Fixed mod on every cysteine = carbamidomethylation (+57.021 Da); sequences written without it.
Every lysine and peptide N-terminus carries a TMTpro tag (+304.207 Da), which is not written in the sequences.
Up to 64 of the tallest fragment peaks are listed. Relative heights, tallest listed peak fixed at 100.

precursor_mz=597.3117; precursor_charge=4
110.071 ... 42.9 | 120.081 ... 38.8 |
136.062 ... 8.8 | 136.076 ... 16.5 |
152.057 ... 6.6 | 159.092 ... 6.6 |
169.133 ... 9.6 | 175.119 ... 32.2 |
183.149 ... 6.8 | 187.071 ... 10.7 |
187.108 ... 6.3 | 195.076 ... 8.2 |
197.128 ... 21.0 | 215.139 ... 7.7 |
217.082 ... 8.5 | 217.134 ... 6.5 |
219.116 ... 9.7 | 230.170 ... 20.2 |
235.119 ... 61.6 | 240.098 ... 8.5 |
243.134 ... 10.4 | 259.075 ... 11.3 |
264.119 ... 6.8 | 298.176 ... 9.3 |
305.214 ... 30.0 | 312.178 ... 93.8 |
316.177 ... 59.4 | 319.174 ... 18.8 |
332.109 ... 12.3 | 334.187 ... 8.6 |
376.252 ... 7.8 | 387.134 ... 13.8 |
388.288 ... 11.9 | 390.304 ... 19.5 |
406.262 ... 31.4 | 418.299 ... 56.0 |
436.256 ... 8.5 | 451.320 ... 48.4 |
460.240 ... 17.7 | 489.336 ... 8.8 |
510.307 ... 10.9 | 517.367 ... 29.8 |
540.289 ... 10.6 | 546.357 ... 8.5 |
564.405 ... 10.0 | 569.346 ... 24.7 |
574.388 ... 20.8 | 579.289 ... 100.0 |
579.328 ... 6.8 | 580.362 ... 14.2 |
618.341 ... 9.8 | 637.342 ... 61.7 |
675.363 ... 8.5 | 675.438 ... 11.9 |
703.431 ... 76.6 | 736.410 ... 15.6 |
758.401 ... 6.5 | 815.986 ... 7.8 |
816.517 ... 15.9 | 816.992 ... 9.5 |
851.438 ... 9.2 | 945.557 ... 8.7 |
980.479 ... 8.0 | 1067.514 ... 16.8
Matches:
* IVGELEQM(+15.99)VSEDVPLDHR (99%)
Mods: oxidation on M8 | Molecular formula: C96[13C]7H169N25[15N]2O35S | Theoretical neutral mass: 2385.2171 Da | Backbone bonds with an ion: 14 of 17 | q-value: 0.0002
Explained peaks:
H immonium 110.071
internal-VP-CO 169.133
y1+ 175.119
internal-GE 187.071
internal-VS 187.108
internal-VP 197.128
internal-EL-CO 215.139
internal-SE 217.082
internal-EL 243.134
intact tag 305.214
y2+ 312.178
y5++ 319.174
internal-SED 332.109
a1+ 390.304
b1+ 418.299
b2+ 517.367
y4+ 540.289
b3+ 574.388
y5+ 637.342
a4+ 675.438
b4+ 703.431
y6+ 736.410
b5+ 816.517
y7+ 851.438
b6+ 945.557
y8+ 980.479
y9+ 1067.514

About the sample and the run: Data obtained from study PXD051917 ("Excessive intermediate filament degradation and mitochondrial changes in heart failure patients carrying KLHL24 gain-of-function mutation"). The sample originates from Homo sapiens. Proteolysis was carried out with trypsin. Fragmentation by HCD; spectra measured on Orbitrap Exploris 480.